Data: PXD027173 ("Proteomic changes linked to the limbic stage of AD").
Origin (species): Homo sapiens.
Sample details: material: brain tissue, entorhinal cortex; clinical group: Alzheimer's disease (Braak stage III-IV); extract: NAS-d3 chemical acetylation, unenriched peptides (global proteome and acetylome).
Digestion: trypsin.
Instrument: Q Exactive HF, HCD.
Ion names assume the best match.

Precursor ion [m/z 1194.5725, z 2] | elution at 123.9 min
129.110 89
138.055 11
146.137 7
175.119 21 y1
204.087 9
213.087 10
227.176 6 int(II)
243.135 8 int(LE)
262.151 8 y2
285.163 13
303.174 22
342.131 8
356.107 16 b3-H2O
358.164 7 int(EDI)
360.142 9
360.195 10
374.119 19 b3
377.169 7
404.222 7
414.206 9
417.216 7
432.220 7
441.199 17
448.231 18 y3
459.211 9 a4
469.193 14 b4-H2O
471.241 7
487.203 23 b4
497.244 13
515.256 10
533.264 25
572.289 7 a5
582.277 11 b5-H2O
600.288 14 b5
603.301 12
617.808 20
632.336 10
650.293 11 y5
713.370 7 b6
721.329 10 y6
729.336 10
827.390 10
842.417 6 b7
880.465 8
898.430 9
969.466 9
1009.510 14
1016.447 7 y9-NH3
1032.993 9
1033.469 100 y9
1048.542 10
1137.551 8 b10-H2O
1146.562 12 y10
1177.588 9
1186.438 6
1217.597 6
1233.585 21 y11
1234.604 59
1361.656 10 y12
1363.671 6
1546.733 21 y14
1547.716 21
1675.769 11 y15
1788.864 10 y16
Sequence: EEDIILEGQQSLPSQASDWSR, probability 99%
Modified residues: none; Formula: C101H158N28O39; Theoretical neutral mass: 2387.1241 Da; Mass error: +2.7 ppm; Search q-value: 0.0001; From protein: Protein FAM171B (FAM171B, Q6P995); Protein positions: 602-622; Organism: Homo sapiens; Neutral mass: 2387.130 Da; Residues the ladder does not order: E1-D3, G8-Q9, P13-Q15, S17-D18